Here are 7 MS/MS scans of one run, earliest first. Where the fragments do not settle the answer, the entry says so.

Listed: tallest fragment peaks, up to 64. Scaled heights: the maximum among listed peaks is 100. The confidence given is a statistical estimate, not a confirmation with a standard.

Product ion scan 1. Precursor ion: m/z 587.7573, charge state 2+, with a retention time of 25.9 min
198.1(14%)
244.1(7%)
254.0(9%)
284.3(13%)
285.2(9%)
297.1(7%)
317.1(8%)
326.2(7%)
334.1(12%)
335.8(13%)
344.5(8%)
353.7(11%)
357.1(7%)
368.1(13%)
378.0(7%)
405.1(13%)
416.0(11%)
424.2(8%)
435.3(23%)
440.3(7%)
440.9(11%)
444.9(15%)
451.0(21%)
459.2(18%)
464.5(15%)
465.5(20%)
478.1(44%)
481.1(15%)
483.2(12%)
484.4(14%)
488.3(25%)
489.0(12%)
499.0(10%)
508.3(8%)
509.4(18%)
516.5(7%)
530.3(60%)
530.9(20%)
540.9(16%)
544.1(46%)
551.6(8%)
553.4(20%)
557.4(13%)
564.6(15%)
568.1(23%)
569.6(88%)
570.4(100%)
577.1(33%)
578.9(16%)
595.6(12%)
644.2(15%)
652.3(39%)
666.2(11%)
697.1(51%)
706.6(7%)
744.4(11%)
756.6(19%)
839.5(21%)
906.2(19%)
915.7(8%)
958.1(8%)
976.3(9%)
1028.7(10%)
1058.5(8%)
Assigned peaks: 478.1 (y_4) | 577.1 (y_5) | 839.5 (y_7) | 530.3 (y_9^2+) | 335.8 (b_3) | 451.0 (b_4) | 697.1 (b_6) | 578.9 (parent-H2O^2+)
Plausible peptides:
1. DGYDFVPM[+15.9949]SK, fairly confident
Chemical formula: C52H75N11O18S
Monoisotopic mass: 1173.5012 Da
Matched intensity: 22%
Cleavages seen: 5 of 9
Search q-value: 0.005
Protein: Carbon starvation protein CstA (C8U37_12813, A0A2T5I9I1)
Organism: Trichococcus patagoniensis
Order not fixed by the main ion series: G2-Y3, P7-K10

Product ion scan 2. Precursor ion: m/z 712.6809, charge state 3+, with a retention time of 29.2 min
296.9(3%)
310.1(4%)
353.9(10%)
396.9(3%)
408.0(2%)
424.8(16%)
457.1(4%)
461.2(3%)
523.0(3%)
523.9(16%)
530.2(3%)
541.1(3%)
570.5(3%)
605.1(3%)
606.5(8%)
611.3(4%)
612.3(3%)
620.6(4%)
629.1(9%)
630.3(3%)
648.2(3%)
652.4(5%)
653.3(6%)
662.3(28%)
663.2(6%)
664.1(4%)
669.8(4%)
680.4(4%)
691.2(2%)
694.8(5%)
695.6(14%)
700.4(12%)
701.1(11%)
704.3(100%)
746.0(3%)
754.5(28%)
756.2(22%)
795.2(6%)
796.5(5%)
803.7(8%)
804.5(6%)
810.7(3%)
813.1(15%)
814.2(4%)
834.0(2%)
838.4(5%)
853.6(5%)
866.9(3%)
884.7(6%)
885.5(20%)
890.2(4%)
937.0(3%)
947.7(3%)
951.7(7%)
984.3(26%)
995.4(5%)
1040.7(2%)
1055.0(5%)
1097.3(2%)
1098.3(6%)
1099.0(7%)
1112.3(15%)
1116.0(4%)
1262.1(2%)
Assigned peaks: 461.2 (y_4) | 890.2 (y_8) | 662.3 (y_12^2+) | 754.5 (y_14^2+) | 803.7 (y_15^2+) | 530.2 (b_6) | 629.1 (b_7) | 700.4 (b_8) | 813.1 (b_9) | 630.3 (b_7 iso1) | 814.2 (b_9 iso1)
Plausible peptides:
1. GANTSVVAIDGNFDDAQTNVK, fairly confident
Chemical formula: C89H142N26O35
Monoisotopic mass: 2135.0131 Da
Matched intensity: 21%
Cleavages seen: 6 of 20
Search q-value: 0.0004
Protein: Threonine synthase (C8U37_11926, A0A2T5IDU3)
Organism: Trichococcus patagoniensis
Order not fixed by the main ion series: G1-V6, D10-F13, D14-Q17, T18-K21

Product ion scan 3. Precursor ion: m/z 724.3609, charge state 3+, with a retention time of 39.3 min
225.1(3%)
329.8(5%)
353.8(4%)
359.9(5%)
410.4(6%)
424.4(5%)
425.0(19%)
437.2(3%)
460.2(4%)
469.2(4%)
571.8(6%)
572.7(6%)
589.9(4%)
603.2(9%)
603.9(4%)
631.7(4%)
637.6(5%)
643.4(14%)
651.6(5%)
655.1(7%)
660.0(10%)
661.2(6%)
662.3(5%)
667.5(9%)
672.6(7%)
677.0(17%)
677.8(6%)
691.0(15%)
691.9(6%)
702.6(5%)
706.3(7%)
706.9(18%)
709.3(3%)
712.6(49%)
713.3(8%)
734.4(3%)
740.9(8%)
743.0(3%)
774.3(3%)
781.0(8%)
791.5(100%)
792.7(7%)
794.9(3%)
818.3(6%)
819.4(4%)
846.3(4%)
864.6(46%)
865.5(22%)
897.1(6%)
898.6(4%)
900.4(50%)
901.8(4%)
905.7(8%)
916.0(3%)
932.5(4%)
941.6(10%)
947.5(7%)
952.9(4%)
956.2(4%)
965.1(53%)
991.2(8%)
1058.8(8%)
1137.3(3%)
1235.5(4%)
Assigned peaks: 603.2 (y_11^2+) | 677.0 (y_12^2+) | 740.9 (y_13^2+) | 791.5 (y_14^2+) | 864.6 (y_15^2+) | 900.4 (y_16^2+) | 965.1 (y_17^2+) | 225.1 (b_2-H2O) | 425.0 (b_4-H2O)
Plausible peptides:
1. ELEAFTQFGSDLDVSTQKR, fairly confident
Chemical formula: C94H147N25O34
Monoisotopic mass: 2170.0542 Da
Matched intensity: 44%
Cleavages seen: 7 of 18
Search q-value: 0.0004
Protein: ATP synthase subunit alpha (atpA, A0A2T5IN56)
Organism: Trichococcus patagoniensis
Order not fixed by the main ion series: E1-L2, G9-R19

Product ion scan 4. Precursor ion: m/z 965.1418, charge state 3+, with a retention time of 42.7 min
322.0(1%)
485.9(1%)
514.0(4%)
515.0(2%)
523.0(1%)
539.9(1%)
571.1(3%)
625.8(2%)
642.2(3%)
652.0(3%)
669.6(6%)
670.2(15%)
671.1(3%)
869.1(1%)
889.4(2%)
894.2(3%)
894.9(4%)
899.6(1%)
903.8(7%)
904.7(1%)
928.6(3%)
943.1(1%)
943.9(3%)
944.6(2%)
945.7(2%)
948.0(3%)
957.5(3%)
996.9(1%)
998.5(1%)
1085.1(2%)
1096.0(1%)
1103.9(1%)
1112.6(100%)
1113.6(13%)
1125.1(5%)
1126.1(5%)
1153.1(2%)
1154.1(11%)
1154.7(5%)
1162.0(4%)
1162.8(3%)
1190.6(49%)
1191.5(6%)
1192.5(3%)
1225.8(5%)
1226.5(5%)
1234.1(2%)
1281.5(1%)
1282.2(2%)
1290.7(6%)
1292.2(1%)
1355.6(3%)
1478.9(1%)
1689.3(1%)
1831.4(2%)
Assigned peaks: 1112.6 (y_20^2+) | 1162.0 (y_21^2+) | 1190.6 (y_22^2+) | 1226.5 (y_23^2+) | 1290.7 (y_24^2+) | 1355.6 (y_25^2+) | 903.8 (y_25^3+) | 514.0 (b_5) | 571.1 (b_6) | 670.2 (b_7) | 515.0 (b_5 iso1) | 671.1 (b_7 iso1)
Plausible peptides:
1. ALEEAGVPTISVEDVTGFPEM[+15.9949]MDGRVK, tentative
2. ALEEAGVPTISVEDVTGFPEMM[+15.9949]DGRVK, tentative
The doubt is over which residue is modified.
Protein: Bifunctional purine biosynthesis protein PurH (purH, A0A2T5III6)
Organism: Trichococcus patagoniensis

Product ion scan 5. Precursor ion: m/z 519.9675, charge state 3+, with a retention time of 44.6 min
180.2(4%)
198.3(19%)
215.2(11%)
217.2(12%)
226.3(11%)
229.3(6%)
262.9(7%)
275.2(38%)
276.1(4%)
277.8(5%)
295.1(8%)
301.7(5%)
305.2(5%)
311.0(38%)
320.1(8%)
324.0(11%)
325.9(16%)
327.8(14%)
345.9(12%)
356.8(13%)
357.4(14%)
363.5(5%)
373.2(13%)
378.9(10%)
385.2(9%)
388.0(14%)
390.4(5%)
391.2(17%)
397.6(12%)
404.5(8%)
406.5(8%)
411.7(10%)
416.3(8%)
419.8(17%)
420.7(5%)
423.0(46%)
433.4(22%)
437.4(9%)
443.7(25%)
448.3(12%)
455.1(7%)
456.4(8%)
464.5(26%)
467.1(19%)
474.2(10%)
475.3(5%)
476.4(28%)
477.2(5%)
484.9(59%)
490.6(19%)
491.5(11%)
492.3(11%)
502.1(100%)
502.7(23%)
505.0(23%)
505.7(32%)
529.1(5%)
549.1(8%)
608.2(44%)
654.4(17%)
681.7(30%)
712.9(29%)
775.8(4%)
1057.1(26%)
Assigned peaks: 502.1 (y_4) | 423.0 (y_7^2+) | 357.4 (b_7^2+) | 464.5 (b_9^2+)
Plausible peptides:
1. RASDVLAITEILEK, leaning

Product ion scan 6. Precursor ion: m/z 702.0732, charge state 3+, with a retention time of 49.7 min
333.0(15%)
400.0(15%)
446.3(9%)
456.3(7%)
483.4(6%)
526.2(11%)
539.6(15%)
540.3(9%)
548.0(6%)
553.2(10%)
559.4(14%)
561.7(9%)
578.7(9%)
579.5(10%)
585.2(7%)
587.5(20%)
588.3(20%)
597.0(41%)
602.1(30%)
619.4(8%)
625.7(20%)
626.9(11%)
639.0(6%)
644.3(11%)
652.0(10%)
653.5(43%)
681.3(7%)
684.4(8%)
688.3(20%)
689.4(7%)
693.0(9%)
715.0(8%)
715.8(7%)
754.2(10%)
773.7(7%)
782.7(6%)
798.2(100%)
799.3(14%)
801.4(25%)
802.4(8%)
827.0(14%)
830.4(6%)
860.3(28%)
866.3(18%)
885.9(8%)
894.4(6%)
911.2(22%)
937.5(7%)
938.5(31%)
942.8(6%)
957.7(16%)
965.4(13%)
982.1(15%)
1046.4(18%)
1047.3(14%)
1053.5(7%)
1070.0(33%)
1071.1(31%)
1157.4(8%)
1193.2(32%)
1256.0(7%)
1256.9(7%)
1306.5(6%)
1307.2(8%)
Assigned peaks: 644.3 (y_6) | 798.2 (y_8) | 911.2 (y_9) | 456.3 (y_9^2+) | 1053.5 (y_11) | 938.5 (y_21^2+) | 652.0 (b_7) | 866.3 (b_9) | 526.2 (b_12^2+) | 561.7 (b_13^2+) | 1193.2 (b_14) | 597.0 (b_14^2+) | 1306.5 (b_15) | 653.5 (b_15^2+) | 894.4 (y_9-NH3) | 965.4 (y_10-NH3) | 799.3 (y_8 iso1)
Plausible peptides:
1. DLPGGIVLTGGAAALPGVVDLAK, fairly confident
Chemical formula: C95H162N24O29
Monoisotopic mass: 2103.1940 Da
Matched intensity: 39%
Cleavages seen: 8 of 22
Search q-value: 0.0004
Protein: Cell division protein FtsA (ftsA, A0A2T5IR26)
Organism: Trichococcus patagoniensis
Order not fixed by the main ion series: D1-L2, P3-V7, L8-T9, G10-A12, P16-G17, V18-K23

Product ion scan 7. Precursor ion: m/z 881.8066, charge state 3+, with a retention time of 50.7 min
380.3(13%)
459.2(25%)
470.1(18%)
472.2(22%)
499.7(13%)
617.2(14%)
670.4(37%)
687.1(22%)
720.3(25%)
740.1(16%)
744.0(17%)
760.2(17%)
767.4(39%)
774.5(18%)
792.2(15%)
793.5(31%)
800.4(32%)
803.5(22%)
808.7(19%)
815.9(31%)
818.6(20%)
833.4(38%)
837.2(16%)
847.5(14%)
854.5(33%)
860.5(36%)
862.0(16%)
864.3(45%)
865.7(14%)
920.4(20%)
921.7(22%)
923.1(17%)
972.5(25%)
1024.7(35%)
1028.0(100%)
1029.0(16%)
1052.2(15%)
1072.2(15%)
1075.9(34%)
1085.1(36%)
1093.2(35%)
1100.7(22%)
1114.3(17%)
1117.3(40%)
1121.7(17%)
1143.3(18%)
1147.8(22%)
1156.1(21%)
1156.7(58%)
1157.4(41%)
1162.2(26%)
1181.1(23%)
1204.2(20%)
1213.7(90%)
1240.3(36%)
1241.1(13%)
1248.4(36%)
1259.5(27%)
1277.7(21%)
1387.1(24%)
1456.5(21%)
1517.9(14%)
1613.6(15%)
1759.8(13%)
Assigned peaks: 459.2 (y_5) | 687.1 (y_7) | 800.4 (y_8) | 1117.3 (y_11) | 808.7 (y_16^2+) | 972.5 (y_19^2+) | 792.2 (b_16^2+) | 865.7 (b_17^2+) | 1093.2 (b_21^2+) | 1121.7 (b_22^2+) | 1157.4 (b_23^2+) | 1213.7 (b_24^2+) | 1240.3 (b_25-H2O^2+)
Plausible peptides:
1. VVLDDSAQTVQLADAGM[+15.9949]LLDLGAIAK, fairly confident
Chemical formula: C114H195N29O40S
Monoisotopic mass: 2642.3837 Da
Matched intensity: 24%
Cleavages seen: 11 of 25
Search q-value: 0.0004
Protein: FAD:protein FMN transferase (C8U37_11115, A0A2T5IJD5)
Organism: Trichococcus patagoniensis
Order not fixed by the main ion series: V1-A7, Q8-V10, Q11-A15, D20-L21, A25-K26

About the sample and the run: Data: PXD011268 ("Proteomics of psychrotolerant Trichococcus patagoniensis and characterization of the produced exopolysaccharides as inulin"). Sample source (organism): Trichococcus patagoniensis. Cells lysed by French press; 40 µg protein run briefly on SDS gel, Coomassie stained, reduced and carbamidomethylated, cut into 4 slices, in-gel trypsin digestion; nanoLC–LTQ-Orbitrap XL MS/MS. Cleavage enzyme: trypsin. The fragments were produced by CID. Fragment tolerance: 0.5 m/z.